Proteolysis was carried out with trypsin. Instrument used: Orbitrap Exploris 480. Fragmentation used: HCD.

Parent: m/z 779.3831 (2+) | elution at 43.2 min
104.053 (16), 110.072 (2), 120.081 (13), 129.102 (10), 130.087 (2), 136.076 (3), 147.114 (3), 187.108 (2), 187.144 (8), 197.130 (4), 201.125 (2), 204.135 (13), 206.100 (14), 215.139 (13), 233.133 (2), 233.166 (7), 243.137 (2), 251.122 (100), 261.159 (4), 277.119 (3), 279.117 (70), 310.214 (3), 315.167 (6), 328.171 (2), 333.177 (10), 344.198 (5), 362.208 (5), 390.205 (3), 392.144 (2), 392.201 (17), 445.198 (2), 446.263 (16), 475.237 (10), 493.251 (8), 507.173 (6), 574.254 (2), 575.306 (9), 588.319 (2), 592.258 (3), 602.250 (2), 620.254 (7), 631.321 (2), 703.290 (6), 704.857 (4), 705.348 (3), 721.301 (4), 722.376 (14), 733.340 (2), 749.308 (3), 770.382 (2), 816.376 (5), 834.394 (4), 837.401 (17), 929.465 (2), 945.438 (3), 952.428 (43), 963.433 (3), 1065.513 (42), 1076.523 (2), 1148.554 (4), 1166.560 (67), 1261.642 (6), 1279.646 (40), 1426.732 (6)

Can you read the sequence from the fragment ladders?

The neutral mass calculated from the precursor m/z 779.3831 and charge 2+ is 1556.752 Da.

y series, reading in from the C-terminus, initial value water plus a proton (19.018):
y1 147.114: +128.096 = K
y2 204.135: +57.021 = G
y3 333.177: +129.042 = E
y4 446.263: +113.086 = L/I
y5 575.306: +129.043 = E
y6 722.376: +147.070 = F
y7 837.401: +115.025 = D
y8 952.428: +115.027 = D
y9 1065.513: +113.085 = L/I
y10 1166.560: +101.047 = T
y11 1279.646: +113.086 = L/I
Last y ion to whole peptide (MH+): 278.11 = a gap (could be F + M, in either order)

b series, read from the N-terminus, beginning at a proton (1.007):
b2 279.117: +278.110 = a gap (could be D + Y, or F + M, in either order)
b3 392.201: +113.084 = L/I
b4 493.251: +101.050 = T

Together the steps give (278.110 Da)LTLDDFELEGK, with each open stretch written as its mass. I and L are not distinguished.

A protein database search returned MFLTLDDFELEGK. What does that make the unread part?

The gap of 278.110 is MF, calculated 278.109.
The whole peptide comes to 1556.743 Da, against 1556.752 measured.

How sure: 99%
Assignments:
ion	m/z
y1	147.11
y2	204.14
y3	333.18
y4	446.26
y5	575.31
y6	722.38
y7	837.40
y8	952.43
y9	1065.51
y10	1166.56
y11	1279.65
b2	279.12
b3	392.20
b4	493.25
y1-H2O	129.10
y1-NH3	130.09
y2-NH3	187.11
y3-H2O	315.17
y6-NH3	705.35
y10-H2O	1148.55
y11-H2O	1261.64
y11-H2O^2+	631.32
y12-H2O^2+	704.86
b4-H2O	475.24
b5-H2O	588.32
a2	251.12
precursor-H2O^2+	770.38
int. LT-CO	187.14
int. LT-H2O	197.13
int. LT	215.14
int. FL-CO	233.17
int. EL	243.14
int. FL	261.16
int. FE	277.12
int. FLT-H2O	344.20
int. FLT	362.21
int. FEL	390.21
int. DFE	392.14
int. DDFE	507.17
immonium M	104.05
immonium F	120.08